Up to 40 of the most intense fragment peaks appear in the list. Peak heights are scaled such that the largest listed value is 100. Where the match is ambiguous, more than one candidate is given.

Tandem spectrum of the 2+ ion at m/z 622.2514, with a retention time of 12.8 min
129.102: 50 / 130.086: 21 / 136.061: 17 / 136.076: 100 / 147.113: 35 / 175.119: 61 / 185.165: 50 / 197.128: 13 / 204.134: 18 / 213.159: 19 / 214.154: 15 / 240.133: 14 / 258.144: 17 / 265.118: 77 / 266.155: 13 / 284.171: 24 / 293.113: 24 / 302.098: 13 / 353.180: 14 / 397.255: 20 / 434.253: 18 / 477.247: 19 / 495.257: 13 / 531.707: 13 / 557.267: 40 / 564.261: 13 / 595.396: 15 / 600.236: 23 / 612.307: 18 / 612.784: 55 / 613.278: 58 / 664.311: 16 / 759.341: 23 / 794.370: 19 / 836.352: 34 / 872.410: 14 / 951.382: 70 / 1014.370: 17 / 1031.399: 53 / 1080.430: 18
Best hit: YEDGDDDMKR
Estimated confidence: 99%
Lower-ranked matches: none found
Elemental formula: C49H74N14O22S | Error: +4.8 ppm | Explained intensity: 38% | Bonds covered: 6 of 9 | From protein: Calcyclin-binding protein (CACYBP, Q9HB71) | Location: 199-208 | Species: Homo sapiens | Stretches of unproven order: G4-D5, M8-K9
Marked peaks:
175.119	y1
434.253	y3
664.311	y5
836.352	y7
951.382	y8
1080.430	y9
293.113	b2
531.707	y9-H2O 2+
265.118	a2
302.098	internal EDG
136.076	immonium Y

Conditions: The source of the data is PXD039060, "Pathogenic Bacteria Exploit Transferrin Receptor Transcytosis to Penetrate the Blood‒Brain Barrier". The origin of the sample is Homo sapiens. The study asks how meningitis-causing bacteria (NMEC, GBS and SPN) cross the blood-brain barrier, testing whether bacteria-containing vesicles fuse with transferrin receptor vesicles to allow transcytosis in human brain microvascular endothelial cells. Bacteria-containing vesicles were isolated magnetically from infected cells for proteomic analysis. Recorded for this sample: strain: HBMEC (human brain microvascular endothelial cells). For digestion, trypsin was used. Which instrument and fragmentation? Q Exactive HF and HCD.